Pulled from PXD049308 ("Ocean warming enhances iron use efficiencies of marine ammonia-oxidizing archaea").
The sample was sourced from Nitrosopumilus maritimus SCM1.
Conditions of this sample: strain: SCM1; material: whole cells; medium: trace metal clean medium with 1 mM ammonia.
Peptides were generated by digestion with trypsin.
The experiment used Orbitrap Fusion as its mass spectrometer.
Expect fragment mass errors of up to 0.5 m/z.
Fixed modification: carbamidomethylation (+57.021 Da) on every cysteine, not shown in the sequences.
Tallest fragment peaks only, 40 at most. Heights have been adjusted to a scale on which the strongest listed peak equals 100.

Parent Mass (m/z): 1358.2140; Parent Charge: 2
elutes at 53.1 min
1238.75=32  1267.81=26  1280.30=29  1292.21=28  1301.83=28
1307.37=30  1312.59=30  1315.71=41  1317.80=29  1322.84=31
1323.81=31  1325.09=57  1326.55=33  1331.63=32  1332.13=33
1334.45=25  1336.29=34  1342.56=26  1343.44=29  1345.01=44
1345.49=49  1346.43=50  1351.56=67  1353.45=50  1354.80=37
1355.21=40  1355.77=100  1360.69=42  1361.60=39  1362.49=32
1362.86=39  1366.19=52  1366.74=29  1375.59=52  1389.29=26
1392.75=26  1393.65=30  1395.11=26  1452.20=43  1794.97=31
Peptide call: VGEPIAAIGNPFGLSGSMTSGIVSQLGR [low]
Peak assignments:
* 1280.30 = y26++